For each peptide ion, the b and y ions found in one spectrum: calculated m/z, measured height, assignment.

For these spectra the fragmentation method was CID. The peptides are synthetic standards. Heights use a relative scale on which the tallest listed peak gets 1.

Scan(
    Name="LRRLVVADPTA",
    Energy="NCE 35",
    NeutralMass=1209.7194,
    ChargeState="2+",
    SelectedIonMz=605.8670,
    peak_mz=[288.16, 426.29, 462.29, 573.29, 923.58],
    int=[0.010, 0.020, 1.000, 0.010, 0.020],
    annotation=["y3+", "b3+", "b8++", "y6+", "b8+"]
)

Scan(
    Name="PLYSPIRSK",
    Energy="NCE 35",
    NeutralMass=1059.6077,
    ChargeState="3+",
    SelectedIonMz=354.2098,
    peak_mz=[147.11, 211.14, 234.14, 252.17, 300.70, 344.21, 374.21, 390.25, 414.24, 425.74, 457.76, 461.24, 482.28, 503.33, 558.29, 600.38, 687.41],
    int=[0.010, 0.240, 0.020, 0.020, 0.340, 0.240, 0.040, 0.080, 0.030, 1.000, 0.040, 0.070, 0.460, 0.040, 0.030, 0.340, 0.120],
    annotation=["y1+", "b2+", "y2+", "y4++", "y5++", "y6++", "b3+", "y3+", "b7++", "y7++", "b8++", "b4+", "y8++", "y4+", "b5+", "y5+", "y6+"]
)

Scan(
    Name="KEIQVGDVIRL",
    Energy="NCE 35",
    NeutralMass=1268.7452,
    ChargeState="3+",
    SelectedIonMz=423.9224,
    peak_mz=[132.10, 250.68, 288.20, 299.68, 308.19, 328.19, 336.71, 371.23, 386.24, 401.29, 435.24, 450.27, 491.78, 499.29, 500.36, 506.81, 569.83, 571.33, 598.36, 615.38, 655.38, 672.40, 770.40, 771.47, 869.47],
    int=[0.025, 0.190, 0.177, 0.253, 0.101, 0.544, 0.203, 0.089, 0.418, 1.000, 0.342, 0.038, 0.089, 0.418, 0.380, 0.025, 0.380, 0.063, 0.266, 0.418, 0.101, 0.279, 0.240, 0.127, 0.013],
    annotation=["y1+", "y4++", "y2+", "b5++", "y5++", "b6++", "y6++", "b3+", "y7++", "y3+", "b8++", "y8++", "b9++", "b4+", "y4+", "y9++", "b10++", "y10++", "b5+", "y5+", "b6+", "y6+", "b7+", "y7+", "b8+"]
)